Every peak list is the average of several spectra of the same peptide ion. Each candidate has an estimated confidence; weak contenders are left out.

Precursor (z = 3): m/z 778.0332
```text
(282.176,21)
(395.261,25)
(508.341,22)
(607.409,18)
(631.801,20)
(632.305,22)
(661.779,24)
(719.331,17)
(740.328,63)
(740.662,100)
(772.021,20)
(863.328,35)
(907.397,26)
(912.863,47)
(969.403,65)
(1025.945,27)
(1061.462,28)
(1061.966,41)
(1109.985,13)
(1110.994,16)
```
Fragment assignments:
740.662: y19+++ M+1
969.403: y16++
740.328: y19+++
912.863: y15++
1061.966: y18++ M+1
863.328: y14++
1061.462: y18++
1025.945: y17++
907.397: y8
395.261: b4
661.779: y11++
632.305: b11++ M+1
508.341: b5
282.176: b3
772.021: precursor-H2O+++
631.801: b11++
607.409: b6
719.331: y6
1109.985: y19++
Suggested sequence: LPAILVC[Carbamidomethyl]ENN[Deamidated]HYGMGTAEWR
Chance of being right: 65%
Runners-up: LPAILVC[Carbamidomethyl]EN[Deamidated]NHYGMGTAEWR, 35%
The fragments leave the site open.

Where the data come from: The biological source of the sample is Zea mays. Fragmentation was done with CID.